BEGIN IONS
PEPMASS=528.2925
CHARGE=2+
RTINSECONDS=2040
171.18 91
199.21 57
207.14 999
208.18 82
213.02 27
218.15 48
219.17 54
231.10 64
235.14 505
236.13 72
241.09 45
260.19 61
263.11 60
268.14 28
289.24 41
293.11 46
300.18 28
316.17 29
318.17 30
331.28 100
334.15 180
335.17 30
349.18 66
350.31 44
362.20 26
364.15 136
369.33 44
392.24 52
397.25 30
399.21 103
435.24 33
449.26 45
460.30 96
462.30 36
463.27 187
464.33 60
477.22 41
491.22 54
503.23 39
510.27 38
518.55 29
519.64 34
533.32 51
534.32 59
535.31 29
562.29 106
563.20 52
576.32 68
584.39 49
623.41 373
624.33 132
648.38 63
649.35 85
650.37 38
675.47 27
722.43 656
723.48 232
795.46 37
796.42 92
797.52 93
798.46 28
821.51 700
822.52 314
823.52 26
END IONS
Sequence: SFVVYEAIK (99%)
Modified residues: none
Molecular formula: C51H78N10O14
Mass error: +0.5 ppm
Fragment annotation: a2 (207.14) | y7 (821.51) | y6 (722.43) | b2 (235.14) | y5 (623.41) | y7+i (822.52) | y6+i (723.48) | b3 (334.15) | y5+i (624.33) | y3 (331.28) | y4 (460.30) | b7 (796.42) | y2 (260.19) | b3-H2O (316.17)

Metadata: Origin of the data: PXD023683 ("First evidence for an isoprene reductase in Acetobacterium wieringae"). Conditions of this sample: organism: enrichment culture (Acetobacterium wieringae and Comamonas sp.); material: cells; medium: H2/bicarbonate minimal medium; treatment: no isoprene; time: 10 days. Digestion protease: trypsin. Fragmentation by HCD; spectra measured on Orbitrap Fusion Lumos. Fragment tolerance: 0.5 m/z.